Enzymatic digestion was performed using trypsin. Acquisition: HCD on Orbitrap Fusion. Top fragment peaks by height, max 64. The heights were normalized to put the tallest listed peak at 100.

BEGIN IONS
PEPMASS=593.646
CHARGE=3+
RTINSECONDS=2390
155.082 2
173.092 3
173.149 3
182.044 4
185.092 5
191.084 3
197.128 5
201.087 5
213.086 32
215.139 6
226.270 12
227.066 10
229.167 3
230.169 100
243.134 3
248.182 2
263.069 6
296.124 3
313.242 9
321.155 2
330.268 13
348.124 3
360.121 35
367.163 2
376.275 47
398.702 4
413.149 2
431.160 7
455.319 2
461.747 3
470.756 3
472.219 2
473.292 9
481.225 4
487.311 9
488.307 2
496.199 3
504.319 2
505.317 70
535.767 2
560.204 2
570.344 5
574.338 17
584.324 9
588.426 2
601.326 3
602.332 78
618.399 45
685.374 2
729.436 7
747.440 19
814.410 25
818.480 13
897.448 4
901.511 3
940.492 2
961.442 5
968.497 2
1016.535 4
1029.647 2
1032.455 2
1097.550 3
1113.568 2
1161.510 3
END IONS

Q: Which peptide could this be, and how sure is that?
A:
#1 (ac)-SDK(tmt)PDM(ox)AEIEK(tmt) (firm, 99%)

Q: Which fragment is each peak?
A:
m/z 173.092: int(AE-CO)
m/z 185.092: int(PD-CO)
m/z 201.087: int(AE)
m/z 213.086: int(PD)
m/z 215.139: int(EI-CO)
m/z 227.066: b(2)-H2O
m/z 230.169: whole tag
m/z 243.134: int(EI)
m/z 263.069: int(DM(ox))
m/z 360.121: int(PDM(ox))
m/z 376.275: y(1)
m/z 398.702: b(5)-H2O++
m/z 431.160: int(PDM(ox)A)
m/z 472.219: b(6)-H2O++
m/z 473.292: int(DK(tmt))
m/z 481.225: b(6)++
m/z 487.311: y(2)-H2O
m/z 505.317: y(2)
m/z 570.344: int(DK(tmt)P)
m/z 574.338: a(3)
m/z 584.324: b(3)-H2O
m/z 602.332: b(3)
m/z 618.399: y(3)
m/z 729.436: y(4)-H2O
m/z 747.440: y(4)
m/z 814.410: b(5)
m/z 818.480: y(5)
m/z 897.448: b(6)-CH4SO
m/z 901.511: y(6)-CH4SO
m/z 961.442: b(6)
m/z 1016.535: y(7)-CH4SO